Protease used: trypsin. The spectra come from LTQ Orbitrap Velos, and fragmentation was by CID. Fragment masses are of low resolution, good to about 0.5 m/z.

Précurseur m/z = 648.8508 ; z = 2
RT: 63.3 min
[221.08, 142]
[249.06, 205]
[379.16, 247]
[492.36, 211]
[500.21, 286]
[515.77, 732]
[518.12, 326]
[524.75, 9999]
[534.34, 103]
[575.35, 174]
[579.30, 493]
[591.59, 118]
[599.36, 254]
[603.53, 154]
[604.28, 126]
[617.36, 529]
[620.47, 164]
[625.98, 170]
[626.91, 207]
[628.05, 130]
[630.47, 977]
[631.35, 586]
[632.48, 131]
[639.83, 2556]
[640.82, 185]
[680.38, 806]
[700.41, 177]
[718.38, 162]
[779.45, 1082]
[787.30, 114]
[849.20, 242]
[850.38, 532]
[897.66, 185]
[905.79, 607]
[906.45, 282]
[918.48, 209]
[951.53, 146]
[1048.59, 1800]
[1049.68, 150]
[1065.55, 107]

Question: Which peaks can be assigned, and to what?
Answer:
ion	m/z
b2	249.06
y3	379.16
y4	492.36
b5-18	500.21
y10-18^2	515.77
b5	518.12
y10^2	524.75
y5	579.30
b6-18	599.36
b6	617.36
prec-18^2	639.83
y6	680.38
b7	718.38
y7	779.45
y8	850.38
b9	918.48
y10	1048.59
y10 iso1	1049.68
b10	1065.55

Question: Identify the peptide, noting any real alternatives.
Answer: FTPTAVTSLFGR, 99%

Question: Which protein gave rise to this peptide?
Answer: Sulfite exporter TauE/SafE family protein (JK351_10190, A0A8T5C0W1), residues 133 to 144.

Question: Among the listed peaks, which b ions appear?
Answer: b2, b5, b6, b7, b9 and b10.